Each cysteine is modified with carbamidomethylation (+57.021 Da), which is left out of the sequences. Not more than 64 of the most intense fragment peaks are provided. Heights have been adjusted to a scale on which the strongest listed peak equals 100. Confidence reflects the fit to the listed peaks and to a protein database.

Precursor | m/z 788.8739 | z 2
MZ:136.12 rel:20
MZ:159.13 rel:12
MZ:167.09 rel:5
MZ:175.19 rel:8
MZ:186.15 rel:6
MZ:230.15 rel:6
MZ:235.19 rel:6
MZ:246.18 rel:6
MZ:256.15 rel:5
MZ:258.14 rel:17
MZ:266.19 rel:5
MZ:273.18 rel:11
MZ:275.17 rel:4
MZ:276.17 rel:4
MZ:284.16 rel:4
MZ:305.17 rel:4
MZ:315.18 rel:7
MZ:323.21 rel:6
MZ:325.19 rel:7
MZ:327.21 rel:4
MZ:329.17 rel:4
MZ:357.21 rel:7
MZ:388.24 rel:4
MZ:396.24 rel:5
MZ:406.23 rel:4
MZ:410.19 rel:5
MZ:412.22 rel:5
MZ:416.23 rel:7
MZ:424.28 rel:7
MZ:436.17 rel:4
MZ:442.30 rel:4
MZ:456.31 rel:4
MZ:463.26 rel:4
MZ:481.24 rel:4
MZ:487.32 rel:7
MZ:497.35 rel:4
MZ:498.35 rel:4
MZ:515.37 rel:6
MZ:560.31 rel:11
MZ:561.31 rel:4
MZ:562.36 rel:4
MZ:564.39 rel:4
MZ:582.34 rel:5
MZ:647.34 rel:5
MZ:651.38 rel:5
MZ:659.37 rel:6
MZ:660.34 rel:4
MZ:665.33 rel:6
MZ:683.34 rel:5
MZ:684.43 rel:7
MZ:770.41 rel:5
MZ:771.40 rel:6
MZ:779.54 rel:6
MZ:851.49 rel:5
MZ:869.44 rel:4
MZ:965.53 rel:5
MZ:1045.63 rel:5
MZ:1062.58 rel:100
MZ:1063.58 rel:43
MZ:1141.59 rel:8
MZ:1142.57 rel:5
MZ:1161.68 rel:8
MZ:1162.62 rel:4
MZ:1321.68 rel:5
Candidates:
  TGPCVPWQQNYAR | 99%
Modifications: only the fixed ones | Theoretical neutral mass: 1575.7252 Da | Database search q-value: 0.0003 | Stretches of unproven order: T1-P3, Q9-Y11
Assignments:
y1 175.19
y2 246.18
y5 651.38
y6 779.54
y7 965.53
y8 1062.58
y9 1161.68
y10 1321.68
b3 256.15
b4 416.23
b5 515.37
y8-NH3 1045.63
b5-H2O 497.35
a4 388.24
a5 487.32
a7 770.41
immonium Y 136.12
y8 isotope 1063.58
y9 isotope 1162.62

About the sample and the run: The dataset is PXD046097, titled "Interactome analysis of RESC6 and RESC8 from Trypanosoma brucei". Sample organism: Trypanosoma brucei. Recorded for this sample: strain: procyclic form 29-13; material: mitochondrial extract; extract: streptavidin pulldown of biotinylated proteins; genotype: RESC8-TurboID, RESC14 RNAi. Proteins were digested with trypsin. Acquisition: HCD on Orbitrap Fusion Lumos. Fragments were measured at unit resolution, so match them within 0.5 m/z.